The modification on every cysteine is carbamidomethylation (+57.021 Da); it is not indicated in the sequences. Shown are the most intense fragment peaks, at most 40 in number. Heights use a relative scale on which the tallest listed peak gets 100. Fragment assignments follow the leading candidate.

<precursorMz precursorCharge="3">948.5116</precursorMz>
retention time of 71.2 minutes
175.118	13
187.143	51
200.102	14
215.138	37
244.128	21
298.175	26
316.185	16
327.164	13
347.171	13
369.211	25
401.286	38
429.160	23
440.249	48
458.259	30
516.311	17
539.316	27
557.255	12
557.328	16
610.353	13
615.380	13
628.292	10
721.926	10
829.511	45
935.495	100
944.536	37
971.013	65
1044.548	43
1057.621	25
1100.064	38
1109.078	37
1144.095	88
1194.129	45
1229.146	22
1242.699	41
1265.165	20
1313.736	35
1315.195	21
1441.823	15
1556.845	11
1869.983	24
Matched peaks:
y1 +R: 175.12
y3 +LL: 401.29
y4 +D: 516.31
y5 +V: 615.38
y7 +TI: 829.51
y8 +D: 944.54
y9 +L: 1057.62
y11 +AN: 1242.70
y12 +A: 1313.74
y13 +K: 1441.82
y14 +D: 1556.85
y17 +PSE: 1869.98
y17^2+: 935.50
y18^2+ +A: 971.01
y19^2+ +F: 1044.55
y21^2+ +AQ: 1144.10
y23^2+ +AV: 1229.15
y25^2+ +TA: 1315.20
b2 +TL: 215.14
b3 +T: 316.19
b5 +AA: 458.26
b6 +V: 557.33
y20-NH3^2+: 1100.06
b3-H2O: 298.18
b4-H2O: 369.21
b5-H2O: 440.25
b6-H2O: 539.32
b7-H2O: 610.35
a2: 187.14
internal AQ: 200.10
internal DK: 244.13
internal AQF: 347.17
internal PSED: 429.16
internal PSEDK: 557.26
internal PSEDKA: 628.29
Shortlist:
  TLTAAVAQFAPSEDKAANLDTIVDLLR: almost certain, 99%
Calculated mass: 2842.5076 Da
Share of listed intensity explained: 90%
Cleavages seen: 19 of 26
Measured neutral mass: 2842.513 Da

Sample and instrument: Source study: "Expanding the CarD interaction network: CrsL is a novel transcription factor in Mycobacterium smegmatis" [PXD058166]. Sample species: Mycolicibacterium smegmatis. Sample details: material: cells; genotype: wild type (untagged); time: stationary phase (24 h); medium: Middlebrook 7H9 with 0.2% glycerol and 0.05% Tween 80; extract: anti-FLAG immunoprecipitation eluate. Proteolysis was carried out with trypsin. Mass spectrometer Orbitrap Fusion Lumos, fragmentation HCD.